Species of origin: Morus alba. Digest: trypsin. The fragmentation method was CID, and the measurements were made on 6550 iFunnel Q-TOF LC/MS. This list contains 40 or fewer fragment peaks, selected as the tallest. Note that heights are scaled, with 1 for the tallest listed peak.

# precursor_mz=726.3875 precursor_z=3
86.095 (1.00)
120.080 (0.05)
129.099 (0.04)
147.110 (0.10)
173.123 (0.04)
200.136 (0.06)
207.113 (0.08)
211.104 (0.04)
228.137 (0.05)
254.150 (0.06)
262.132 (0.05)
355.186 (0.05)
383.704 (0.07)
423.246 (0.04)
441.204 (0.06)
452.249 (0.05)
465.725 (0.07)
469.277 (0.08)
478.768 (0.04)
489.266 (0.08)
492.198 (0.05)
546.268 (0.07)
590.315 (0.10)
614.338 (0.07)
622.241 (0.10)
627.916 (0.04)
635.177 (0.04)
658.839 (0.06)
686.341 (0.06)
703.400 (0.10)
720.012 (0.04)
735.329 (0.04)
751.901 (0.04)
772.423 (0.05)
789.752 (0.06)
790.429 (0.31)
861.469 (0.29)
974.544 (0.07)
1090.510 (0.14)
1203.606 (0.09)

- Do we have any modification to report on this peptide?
  No, nothing to report.

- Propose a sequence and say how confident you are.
  LNAGLSFSNADLIASLTLNDK - 99%

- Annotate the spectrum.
  147.110 (y1); 489.266 (y4); 590.315 (y5); 703.400 (y6); 790.429 (y7); 861.469 (y8); 974.544 (y9); 228.137 (b2); 469.277 (b5); 1090.510 (b11); 1203.606 (b12); 772.423 (y7-H2O); 478.768 (y9-H2O^2+); 211.104 (b2-NH3); 452.249 (b5-NH3); 200.136 (a2); 86.095 (L/I immonium); 120.080 (F immonium)